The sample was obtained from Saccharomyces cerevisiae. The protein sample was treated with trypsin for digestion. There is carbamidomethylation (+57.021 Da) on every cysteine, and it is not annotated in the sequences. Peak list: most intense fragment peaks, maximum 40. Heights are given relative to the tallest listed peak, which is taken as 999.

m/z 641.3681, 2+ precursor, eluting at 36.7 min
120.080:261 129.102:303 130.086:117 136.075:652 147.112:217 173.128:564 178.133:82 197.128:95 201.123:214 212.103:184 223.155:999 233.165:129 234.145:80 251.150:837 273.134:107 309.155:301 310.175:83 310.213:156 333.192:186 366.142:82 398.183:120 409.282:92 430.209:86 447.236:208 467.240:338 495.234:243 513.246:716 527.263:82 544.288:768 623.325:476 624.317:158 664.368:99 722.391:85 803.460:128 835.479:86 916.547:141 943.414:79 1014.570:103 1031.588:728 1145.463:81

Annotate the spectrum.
{"immonium F": 120.080, "y1-H2O": 129.102, "y1-NH3": 130.086, "y1": 147.112, "a2": 223.155, "b2": 251.150, "int(LPV)": 310.213, "int(PVLV)": 409.282, "y5": 623.325, "y6": 722.391, "y7": 835.479, "y8-H2O": 916.547, "y9-NH3": 1014.570, "y9": 1031.588}

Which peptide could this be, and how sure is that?
HLPVLVFNTNK 99%

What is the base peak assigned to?
The peak at m/z 223.155 comes from a2, that is, the first 2 residues (HL), charge 1+, minus CO.

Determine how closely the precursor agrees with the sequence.
m/z (calc) = 641.3693; error = -1.9 ppm.

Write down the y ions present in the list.
y1, y5, y6, y7 and y9.

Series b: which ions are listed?
b2.